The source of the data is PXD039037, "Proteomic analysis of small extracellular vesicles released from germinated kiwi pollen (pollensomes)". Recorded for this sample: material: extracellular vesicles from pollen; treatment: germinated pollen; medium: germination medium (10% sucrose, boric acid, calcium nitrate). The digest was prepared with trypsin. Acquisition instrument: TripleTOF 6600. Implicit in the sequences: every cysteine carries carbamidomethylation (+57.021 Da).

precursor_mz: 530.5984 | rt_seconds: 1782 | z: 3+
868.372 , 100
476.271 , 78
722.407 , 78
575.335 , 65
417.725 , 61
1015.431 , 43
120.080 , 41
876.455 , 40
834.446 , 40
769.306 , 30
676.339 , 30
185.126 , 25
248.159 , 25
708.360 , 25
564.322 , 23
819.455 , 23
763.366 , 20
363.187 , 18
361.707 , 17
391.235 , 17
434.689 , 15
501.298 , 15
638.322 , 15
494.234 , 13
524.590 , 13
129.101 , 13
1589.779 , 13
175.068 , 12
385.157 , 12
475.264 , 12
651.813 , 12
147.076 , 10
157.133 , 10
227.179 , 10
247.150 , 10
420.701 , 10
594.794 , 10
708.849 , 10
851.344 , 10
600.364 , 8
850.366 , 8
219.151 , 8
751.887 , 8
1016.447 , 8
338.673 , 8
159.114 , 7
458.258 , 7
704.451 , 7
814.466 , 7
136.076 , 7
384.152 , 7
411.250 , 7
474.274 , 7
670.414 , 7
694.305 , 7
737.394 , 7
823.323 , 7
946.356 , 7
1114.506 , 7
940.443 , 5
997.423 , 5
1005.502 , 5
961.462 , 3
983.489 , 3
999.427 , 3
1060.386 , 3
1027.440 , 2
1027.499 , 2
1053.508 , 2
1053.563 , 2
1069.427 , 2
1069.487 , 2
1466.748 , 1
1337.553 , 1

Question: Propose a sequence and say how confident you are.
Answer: SSLNHDDVFVLDTK
Reliability: secure, 99%

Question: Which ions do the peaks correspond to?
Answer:
  248.159 y2 +TK
  363.187 y3 +D
  476.271 y4 +L
  575.335 y5 +V
  722.407 y6 +F
  361.707 y6^2+
  594.794 y10^2+
  651.813 y11^2+ +N
  708.360 y12^2+ +L
  751.887 y13^2+ +S
  175.068 b2 +SS
  769.306 b7
  385.157 b7^2+
  868.372 b8 +V
  434.689 b8^2+
  1015.431 b9 +F
  1114.506 b10 +V
  129.101 y1-H2O
  458.258 y4-H2O
  850.366 b8-H2O
  851.344 b8-NH3
  997.423 b9-H2O
  147.076 a2
  524.590 precursor-H2O^3+
  1589.779 precursor
  120.080 F immonium